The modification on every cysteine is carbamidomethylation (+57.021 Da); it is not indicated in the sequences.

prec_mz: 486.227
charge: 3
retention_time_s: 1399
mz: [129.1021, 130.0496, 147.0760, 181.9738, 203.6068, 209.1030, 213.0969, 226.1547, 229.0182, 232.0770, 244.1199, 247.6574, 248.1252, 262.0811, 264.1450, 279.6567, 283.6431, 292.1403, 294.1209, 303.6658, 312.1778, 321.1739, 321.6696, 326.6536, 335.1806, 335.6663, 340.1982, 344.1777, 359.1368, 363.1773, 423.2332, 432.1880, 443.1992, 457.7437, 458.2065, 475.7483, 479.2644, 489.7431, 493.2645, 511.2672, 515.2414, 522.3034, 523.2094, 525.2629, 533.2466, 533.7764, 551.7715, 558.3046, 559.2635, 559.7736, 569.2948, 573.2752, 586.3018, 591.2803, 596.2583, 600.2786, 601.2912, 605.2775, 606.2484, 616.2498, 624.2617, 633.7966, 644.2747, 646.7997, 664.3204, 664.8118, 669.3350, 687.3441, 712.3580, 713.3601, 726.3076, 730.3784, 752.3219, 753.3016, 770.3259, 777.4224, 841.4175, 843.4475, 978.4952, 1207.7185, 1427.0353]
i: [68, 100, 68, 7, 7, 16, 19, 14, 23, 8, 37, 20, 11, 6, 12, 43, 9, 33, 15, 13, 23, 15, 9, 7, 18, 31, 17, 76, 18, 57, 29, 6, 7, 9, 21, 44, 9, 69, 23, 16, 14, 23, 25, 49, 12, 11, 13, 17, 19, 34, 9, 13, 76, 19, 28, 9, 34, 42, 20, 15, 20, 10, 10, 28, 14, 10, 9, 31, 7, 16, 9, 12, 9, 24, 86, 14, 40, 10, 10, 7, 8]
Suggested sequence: KPNM(ox)VTPGHACTQ
Match confidence: 99%
Other contenders: nothing close
PTMs: oxidation on M4 | Calculated mass: 1455.6599 Da | Explained intensity: 57% | Backbone bonds with an ion: 10 of 12 | Protein match: Fructose-bisphosphate aldolase A (ALDOA, P04075) | Measured neutral mass: 1455.659 Da | Residues the ladder does not order: K1-P2, P7-G8
Fragment ions: 147.0760 (y1); 248.1252 (y2); 616.2498 (y5); 770.3259 (y7); 226.1547 (b2); 340.1982 (b3); 244.1199 (b4^2+); 586.3018 (b5); 687.3441 (b6); 344.1777 (b6^2+); 841.4175 (b8); 489.7431 (b9^2+); 525.2629 (b10^2+); 605.2775 (b11^2+); 130.0496 (y1-17); 753.3016 (y7-17); 423.2332 (b4-64); 522.3034 (b5-64); 669.3350 (b6-18); 335.6663 (b6-17^2+); 777.4224 (b8-64); 646.7997 (b12-18^2+); 558.3046 (a5); 209.1030 (int HA); 232.0770 (int AC); 292.1403 (int PGH); 359.1368 (int PNM(ox)); 363.1773 (int PGHA); 458.2065 (int PNM(ox)V); 523.2094 (int PGHAC)

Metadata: Sample origin: Homo sapiens. Conditions of this sample: material: frontal cortex; clinical group: Alzheimer's disease. Protease used: Lys-N. Fragmentation was carried out by HCD, with Orbitrap Eclipse as the instrument.